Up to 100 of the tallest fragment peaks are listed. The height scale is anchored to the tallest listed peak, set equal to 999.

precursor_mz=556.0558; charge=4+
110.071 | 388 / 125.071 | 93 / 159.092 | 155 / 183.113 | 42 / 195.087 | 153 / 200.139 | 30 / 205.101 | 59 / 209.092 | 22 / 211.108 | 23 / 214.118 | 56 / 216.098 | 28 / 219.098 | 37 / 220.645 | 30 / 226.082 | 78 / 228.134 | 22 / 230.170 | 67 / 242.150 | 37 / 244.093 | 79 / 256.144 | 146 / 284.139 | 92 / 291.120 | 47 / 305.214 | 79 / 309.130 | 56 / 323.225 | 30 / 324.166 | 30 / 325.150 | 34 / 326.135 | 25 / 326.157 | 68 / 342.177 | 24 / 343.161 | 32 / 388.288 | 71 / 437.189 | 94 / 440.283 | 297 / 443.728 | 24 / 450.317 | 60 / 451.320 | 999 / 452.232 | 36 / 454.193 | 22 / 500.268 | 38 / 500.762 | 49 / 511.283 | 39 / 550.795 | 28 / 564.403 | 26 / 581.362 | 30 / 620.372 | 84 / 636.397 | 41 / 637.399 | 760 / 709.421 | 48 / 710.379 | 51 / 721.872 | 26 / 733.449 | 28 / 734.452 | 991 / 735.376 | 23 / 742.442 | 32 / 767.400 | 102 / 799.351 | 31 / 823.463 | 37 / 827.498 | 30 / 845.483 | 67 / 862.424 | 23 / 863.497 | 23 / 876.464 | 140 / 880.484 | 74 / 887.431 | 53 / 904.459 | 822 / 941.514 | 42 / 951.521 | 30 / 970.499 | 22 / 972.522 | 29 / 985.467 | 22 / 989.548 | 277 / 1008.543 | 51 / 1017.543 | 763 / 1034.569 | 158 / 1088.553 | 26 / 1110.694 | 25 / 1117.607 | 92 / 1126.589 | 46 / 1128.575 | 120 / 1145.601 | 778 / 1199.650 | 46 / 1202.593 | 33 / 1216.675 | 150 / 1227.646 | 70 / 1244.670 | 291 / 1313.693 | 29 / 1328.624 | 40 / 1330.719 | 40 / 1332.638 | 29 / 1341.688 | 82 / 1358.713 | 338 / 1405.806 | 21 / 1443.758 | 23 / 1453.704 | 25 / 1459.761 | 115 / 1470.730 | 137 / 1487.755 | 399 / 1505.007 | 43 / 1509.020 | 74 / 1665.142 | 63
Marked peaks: 451.320 is y1 +K(+304.21), 637.399 is y2 +W, 734.452 is y3 +P, 863.497 is y4 +E, 904.459 is b5, 1017.543 is b6 +I, 1145.601 is b7 +Q, 1244.670 is b8 +V, 1358.713 is b9 +N, 1487.755 is b10 +E, 620.372 is y2-NH3, 845.483 is y4-H2O, 887.431 is b5-NH3, 443.728 is b5-H2O^2, 500.268 is b6-H2O^2, 500.762 is b6-NH3^2, 1128.575 is b7-NH3, 1227.646 is b8-NH3, 1341.688 is b9-NH3, 1470.730 is b10-NH3, 735.376 is b10-H2O^2, 876.464 is a5, 989.548 is a6, 1117.607 is a7, 1216.675 is a8, 1330.719 is a9, 1459.761 is a10, 200.139 is int(QV-CO), 214.118 is int(VN), 216.098 is int(NE-CO), 226.082 is int(NE-H2O), 228.134 is int(QV), 242.150 is int(IQ), 244.093 is int(NE), 256.144 is int(PW-CO), 284.139 is int(PW), 325.150 is int(VNE-H2O), 342.177 is int(QVN), 343.161 is int(VNE), 110.071 is imm H, 159.092 is imm W, 305.214 is whole tag
Ranked matches:
1) (+304.21)-HGNQYIQVNEPWK(+304.21) - 99%
Error: +0.2 ppm; Matched intensity: 76%; Protein match: Methionine--tRNA ligase, cytoplasmic (Mars1, D3Z941); Residues: 716-728; Precursor neutral mass: 2220.194 Da; Residues whose order the peaks leave open: H1-Y5

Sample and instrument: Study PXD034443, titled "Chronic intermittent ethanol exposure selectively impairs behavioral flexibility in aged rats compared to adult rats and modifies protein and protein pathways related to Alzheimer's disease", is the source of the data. The sample comes from Rattus norvegicus. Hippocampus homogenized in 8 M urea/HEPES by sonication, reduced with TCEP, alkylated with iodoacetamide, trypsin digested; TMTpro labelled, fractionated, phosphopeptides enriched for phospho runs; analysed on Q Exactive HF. The protease used was trypsin. Analysis was carried out on Q Exactive HF.